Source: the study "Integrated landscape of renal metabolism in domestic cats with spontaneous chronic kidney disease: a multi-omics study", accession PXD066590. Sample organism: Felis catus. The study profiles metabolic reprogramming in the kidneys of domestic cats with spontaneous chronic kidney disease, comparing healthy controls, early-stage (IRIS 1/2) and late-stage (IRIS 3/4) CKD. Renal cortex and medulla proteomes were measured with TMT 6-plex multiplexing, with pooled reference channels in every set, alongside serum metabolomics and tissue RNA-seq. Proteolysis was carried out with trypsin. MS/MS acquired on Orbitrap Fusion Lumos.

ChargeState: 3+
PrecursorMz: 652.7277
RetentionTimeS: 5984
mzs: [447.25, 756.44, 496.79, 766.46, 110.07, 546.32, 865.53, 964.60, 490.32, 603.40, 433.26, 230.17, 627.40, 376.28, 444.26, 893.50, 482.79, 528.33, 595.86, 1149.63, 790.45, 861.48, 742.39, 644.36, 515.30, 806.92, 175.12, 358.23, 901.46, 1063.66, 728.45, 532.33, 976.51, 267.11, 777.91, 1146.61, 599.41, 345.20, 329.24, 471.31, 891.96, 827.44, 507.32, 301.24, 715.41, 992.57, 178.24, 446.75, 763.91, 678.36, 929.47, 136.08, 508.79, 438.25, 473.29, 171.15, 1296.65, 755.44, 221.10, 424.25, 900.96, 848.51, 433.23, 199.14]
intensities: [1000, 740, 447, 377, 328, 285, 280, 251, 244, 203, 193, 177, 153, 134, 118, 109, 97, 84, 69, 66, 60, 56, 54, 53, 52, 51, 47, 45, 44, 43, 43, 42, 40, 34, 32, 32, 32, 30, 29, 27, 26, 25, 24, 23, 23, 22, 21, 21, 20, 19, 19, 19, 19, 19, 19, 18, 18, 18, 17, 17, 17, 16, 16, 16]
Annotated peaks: y1 +K[+229.1629] at 376.28 | y2 +N at 490.32 | y3 +I at 603.40 | y4 +Y at 766.46 | y5 +V at 865.53 | y6 +V at 964.60 | y7 +V at 1063.66 | b1 +[+229.1629]-Q at 358.23 | b2 +I at 471.31 | b3 +G at 528.33 | b4 +V at 627.40 | b5 +E at 756.44 | b6 +H at 893.50 | b6^2+ at 447.25 | b7 +V at 992.57 | b7^2+ at 496.79 | b8^2+ +V at 546.32 | b9^2+ +V at 595.86 | y2-NH3 at 473.29 | y5-NH3 at 848.51 | b6-H2O^2+ at 438.25 | a4 at 599.41 | a5 at 728.45 | internal-VV-CO at 171.15 | internal-VV at 199.14 | internal-EH at 267.11 | imm. H at 110.07 | imm. Y at 136.08 | cleaved tag at 230.17
Plausible peptides:
1. [+229.1629]-QIGVEHVVVYINK[+229.1629] 0.99
Modified residues: a TMT 6/10/11-plex tag on the N-terminus and a TMT 6/10/11-plex tag on K13
Calculated mass: 1955.1610 Da
Mass error: +0.1 ppm
Explained intensity: 78%
Backbone bonds with an ion: 12 of 12
Source protein: Elongation factor Tu (TUFM, A0ABI7Z494)